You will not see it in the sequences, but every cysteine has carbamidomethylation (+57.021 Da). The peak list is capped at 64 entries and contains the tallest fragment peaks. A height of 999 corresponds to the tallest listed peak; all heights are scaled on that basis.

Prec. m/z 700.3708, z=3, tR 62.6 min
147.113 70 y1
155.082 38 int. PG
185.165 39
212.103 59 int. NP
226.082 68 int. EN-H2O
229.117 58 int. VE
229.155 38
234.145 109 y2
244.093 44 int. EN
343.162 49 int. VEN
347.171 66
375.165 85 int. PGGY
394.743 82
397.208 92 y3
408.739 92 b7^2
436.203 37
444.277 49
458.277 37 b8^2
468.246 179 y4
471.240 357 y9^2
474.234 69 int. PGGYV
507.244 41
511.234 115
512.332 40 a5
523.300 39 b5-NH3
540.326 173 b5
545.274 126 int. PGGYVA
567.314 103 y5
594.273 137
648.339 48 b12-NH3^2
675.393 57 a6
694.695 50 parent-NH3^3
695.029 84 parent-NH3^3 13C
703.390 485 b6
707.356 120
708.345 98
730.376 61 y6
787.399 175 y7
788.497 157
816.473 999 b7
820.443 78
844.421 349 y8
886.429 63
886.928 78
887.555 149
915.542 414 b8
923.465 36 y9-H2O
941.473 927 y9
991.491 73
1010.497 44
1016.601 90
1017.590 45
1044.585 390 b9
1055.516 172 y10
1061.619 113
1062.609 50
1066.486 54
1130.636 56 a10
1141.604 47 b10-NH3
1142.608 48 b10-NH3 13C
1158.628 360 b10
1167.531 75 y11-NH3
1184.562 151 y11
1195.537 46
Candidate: NGRLVYLVENPGGYVAYSK, probability 99%
Modifications: none; Elemental formula: C96H147N25O28; Precursor error: +2.8 ppm; Explained intensity: 79%; Backbone bonds with an ion: 14 of 18; Protein: Transferrin receptor protein 1 (TFRC, P02786); Location: 206-224; Precursor neutral mass: 2098.091 Da; Order not fixed by the main ion series: N1-V5

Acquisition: Derived from Homo sapiens. Conditions of this sample: strain: U2OS; treatment: untreated; time: 0 h; extract: His10-SUMO-2 conjugate purification (denaturing). Proteins were subjected to digestion with trypsin. Fragmentation used: HCD.